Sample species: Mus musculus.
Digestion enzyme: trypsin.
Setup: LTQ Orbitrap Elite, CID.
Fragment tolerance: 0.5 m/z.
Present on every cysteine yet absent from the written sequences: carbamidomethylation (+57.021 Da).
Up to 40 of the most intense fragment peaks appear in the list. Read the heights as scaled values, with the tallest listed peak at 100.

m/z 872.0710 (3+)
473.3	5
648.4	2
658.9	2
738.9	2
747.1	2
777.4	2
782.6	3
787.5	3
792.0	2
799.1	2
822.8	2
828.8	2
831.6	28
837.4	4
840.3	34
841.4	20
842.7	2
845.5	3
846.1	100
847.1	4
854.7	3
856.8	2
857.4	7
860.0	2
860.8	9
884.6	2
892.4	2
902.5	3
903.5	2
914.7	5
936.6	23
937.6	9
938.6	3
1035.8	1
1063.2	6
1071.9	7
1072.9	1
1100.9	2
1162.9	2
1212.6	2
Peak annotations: y4+ at 473.3; y8+ at 936.6; y16++ at 914.7; b6+ at 787.5; b7+ at 902.5; b12++ at 747.1; b13++ at 782.6; b14++ at 840.3; b18++ at 1071.9; b7+ isotope at 903.5; y8+ isotope at 937.6
Sequence: QMRELEDRFASEAN(+0.98)GYQDNIAR (confidence 0.80)
Precursor neutral mass: 2613.191 Da